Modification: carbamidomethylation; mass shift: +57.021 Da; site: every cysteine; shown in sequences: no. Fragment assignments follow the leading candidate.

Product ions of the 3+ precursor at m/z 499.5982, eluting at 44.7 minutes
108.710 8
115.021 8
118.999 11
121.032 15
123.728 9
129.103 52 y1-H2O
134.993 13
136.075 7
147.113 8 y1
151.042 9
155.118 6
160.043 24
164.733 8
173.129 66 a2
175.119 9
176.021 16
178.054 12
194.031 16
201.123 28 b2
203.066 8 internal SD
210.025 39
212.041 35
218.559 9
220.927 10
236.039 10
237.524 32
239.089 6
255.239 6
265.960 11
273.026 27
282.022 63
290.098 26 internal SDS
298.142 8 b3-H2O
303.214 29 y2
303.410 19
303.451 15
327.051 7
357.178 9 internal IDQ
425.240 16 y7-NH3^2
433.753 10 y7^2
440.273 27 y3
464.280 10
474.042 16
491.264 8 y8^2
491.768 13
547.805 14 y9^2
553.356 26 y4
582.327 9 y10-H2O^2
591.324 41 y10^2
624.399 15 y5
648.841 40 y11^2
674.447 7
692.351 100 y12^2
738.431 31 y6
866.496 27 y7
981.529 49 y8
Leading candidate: ISDSIDQNALHRK
Confidence: secure
PTMs: none
Elemental formula: C62H105N21O22
Calculated mass: 1495.7743 Da
Error: -1.0 ppm
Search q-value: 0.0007
Protein match: E3 ubiquitin-protein ligase RBBP6 (Dvir\GJ20426, B4LPE7)
Species: Drosophila virilis
Precursor neutral mass: 1495.773 Da

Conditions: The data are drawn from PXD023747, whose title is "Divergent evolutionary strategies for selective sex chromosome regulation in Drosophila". Sample: Drosophila virilis. The sample: treatment: FLAG pull-down of MSL2vir-FLAG; extract: anti-FLAG affinity purification, on-bead tryptic digest. Digest: trypsin. The spectra come from Q Exactive HF, and fragmentation was by HCD.